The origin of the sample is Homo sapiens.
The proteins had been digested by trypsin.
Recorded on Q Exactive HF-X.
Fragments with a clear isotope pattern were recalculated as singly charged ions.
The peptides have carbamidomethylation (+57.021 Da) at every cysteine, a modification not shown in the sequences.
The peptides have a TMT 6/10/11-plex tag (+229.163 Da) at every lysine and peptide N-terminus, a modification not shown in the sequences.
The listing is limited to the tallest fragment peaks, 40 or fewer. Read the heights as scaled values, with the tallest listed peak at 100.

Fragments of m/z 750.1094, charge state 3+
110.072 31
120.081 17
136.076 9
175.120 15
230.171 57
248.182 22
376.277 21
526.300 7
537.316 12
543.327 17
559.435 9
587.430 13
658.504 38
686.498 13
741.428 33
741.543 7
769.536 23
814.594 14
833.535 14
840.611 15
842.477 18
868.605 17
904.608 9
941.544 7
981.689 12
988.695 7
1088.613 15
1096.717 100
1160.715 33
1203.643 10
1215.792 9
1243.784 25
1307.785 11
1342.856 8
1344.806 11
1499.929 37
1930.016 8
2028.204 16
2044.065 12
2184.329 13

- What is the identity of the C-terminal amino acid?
  Arginine (R).

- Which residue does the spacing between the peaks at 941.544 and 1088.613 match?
  The step is 147.069; phenylalanine (F) has residue mass 147.068 and matches it.

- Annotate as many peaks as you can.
  * 120.081 = imm. F
* 175.120 = y1
* 230.171 = cleaved tag
* 526.300 = y5-NH3
* 543.327 = y5
* 559.435 = a1
* 587.430 = b1
* 658.504 = a2
* 686.498 = b2
* 741.428 = y7
* 769.536 = b3-CH4SO
* 833.535 = b3
* 842.477 = y8
* 868.605 = b4-CH4SO
* 941.544 = y9
* 981.689 = b5-CH4SO
* 1088.613 = y10
* 1096.717 = b6-CH4SO
* 1160.715 = b6
* 1203.643 = y11
* 1243.784 = b7-CH4SO
* 1307.785 = b7
* 1342.856 = b8-CH4SO

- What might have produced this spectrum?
  KVM[Oxidation]VLDFVTPTPLGTR
Match confidence: secure

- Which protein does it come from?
  Thioredoxin reductase 1, cytoplasmic (TXNRD1, Q16881), residues 187 to 202.

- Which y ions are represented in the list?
  y1, y5, y7, y8, y9, y10 and y11.

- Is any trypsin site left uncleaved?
  1, located after K1.

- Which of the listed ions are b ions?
  b1, b2, b3, b6 and b7.